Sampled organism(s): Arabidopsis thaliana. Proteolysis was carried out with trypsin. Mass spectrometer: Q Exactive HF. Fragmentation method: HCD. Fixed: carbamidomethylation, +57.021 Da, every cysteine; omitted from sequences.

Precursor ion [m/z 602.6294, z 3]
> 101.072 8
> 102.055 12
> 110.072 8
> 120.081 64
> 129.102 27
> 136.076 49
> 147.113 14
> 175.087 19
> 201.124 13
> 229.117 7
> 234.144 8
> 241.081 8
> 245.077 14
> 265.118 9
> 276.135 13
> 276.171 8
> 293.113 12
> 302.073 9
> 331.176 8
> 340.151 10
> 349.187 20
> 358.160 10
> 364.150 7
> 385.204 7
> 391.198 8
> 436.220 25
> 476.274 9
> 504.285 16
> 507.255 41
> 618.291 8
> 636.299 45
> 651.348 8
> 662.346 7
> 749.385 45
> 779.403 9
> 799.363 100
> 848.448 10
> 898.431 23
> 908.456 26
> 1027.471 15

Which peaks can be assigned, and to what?
m/z 147.113: y1 +K
m/z 349.187: y2 +W[Oxidation]
m/z 436.220: y3 +S
m/z 507.255: y4 +A
m/z 636.299: y5 +E
m/z 799.363: y6 +Y
m/z 898.431: y7 +V
m/z 1027.471: y8 +E
m/z 276.171: b2 +FK
m/z 391.198: b3 +D
m/z 504.285: b4 +I
m/z 651.348: b5 +F
m/z 779.403: b6 +Q
m/z 908.456: b7 +E
m/z 129.102: y1-H2O
m/z 331.176: y2-H2O
m/z 618.291: y5-H2O
m/z 201.124: internal-DI-CO
m/z 229.117: internal-DI
m/z 265.118: internal-YE-CO
m/z 276.135: internal-FQ
m/z 293.113: internal-YE
m/z 364.150: internal-YEA
m/z 101.072: immonium Q
m/z 102.055: immonium E
m/z 120.081: immonium F
m/z 136.076: immonium Y

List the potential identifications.
1. FKDIFQEVYEASW[Oxidation]K - 0.90

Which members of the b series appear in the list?
b2, b3, b4, b5, b6 and b7.

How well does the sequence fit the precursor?
Since the calculated m/z is 602.6297, the error works out to -0.5 ppm.